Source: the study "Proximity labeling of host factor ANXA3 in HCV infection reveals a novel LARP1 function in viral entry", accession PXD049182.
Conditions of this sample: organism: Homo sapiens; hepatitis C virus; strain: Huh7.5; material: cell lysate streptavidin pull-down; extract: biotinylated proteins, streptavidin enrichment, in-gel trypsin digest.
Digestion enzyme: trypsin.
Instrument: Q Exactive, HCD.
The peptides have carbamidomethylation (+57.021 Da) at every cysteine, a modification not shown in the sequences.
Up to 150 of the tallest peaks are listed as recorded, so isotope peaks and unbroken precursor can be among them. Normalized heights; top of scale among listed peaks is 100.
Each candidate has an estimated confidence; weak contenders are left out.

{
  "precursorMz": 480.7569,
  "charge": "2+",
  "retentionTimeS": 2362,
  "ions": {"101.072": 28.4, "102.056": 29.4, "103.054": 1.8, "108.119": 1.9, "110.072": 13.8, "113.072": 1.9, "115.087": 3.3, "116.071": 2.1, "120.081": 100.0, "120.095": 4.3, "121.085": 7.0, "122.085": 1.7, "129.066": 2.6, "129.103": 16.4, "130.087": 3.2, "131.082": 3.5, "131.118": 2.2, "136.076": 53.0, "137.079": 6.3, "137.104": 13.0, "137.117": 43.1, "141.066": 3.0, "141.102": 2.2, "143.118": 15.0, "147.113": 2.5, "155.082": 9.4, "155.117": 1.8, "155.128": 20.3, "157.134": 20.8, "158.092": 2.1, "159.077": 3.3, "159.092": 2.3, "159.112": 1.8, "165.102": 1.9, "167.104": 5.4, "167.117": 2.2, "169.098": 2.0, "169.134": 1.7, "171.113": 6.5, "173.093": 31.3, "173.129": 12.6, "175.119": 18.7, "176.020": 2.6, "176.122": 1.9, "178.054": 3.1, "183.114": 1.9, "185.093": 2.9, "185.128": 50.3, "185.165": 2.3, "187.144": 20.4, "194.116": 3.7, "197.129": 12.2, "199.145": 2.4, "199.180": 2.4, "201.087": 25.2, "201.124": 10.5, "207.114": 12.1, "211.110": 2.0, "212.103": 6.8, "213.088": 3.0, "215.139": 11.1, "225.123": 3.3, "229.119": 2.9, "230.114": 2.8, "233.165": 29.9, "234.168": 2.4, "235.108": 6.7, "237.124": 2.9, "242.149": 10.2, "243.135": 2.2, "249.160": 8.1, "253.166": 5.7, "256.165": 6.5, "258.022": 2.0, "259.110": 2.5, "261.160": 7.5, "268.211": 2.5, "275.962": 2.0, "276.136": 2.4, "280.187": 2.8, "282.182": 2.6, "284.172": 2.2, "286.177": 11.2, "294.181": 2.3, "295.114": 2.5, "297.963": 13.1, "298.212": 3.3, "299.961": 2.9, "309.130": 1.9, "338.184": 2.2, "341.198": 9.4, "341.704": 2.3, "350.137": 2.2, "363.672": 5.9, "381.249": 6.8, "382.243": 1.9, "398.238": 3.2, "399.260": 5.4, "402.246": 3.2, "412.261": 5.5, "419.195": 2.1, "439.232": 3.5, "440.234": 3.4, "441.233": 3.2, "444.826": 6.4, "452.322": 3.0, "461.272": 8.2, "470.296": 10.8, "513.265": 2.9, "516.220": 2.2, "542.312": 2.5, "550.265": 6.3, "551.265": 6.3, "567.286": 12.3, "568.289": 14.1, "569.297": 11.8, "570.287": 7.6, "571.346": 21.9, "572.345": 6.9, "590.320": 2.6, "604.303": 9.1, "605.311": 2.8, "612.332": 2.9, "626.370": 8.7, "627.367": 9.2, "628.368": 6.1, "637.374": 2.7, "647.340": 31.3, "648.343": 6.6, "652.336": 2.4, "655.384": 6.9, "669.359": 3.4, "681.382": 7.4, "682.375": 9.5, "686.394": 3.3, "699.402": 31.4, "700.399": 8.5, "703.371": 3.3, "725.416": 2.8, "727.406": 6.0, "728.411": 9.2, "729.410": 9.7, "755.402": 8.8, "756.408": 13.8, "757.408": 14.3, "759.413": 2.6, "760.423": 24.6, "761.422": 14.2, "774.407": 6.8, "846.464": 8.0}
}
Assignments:
102.056 immonium E
136.076 immonium Y
137.079 immonium Y isotope
167.117 y1-H2O+
173.093 a2+
185.128 y1+
201.087 b2+
286.177 a3+
298.212 y2+
350.137 internal GEY
461.272 y3+
590.320 y4+
647.340 y5+
648.343 y5+ isotope
760.423 y6+
761.422 y6+ isotope
Possible peptides:
  AELGEYIR[+10.0083] | secure, 99%
Modifications: a heavy SILAC label on R8 | Monoisotopic mass: 959.4952 Da | Mass error: +4.2 ppm | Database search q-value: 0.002 | Protein match: Cytoplasmic dynein 1 heavy chain 1 (DYNC1H1, Q14204) | Residues: 2512-2519 | Observed mass: 959.499 Da | Residues whose order the peaks leave open: A1-E2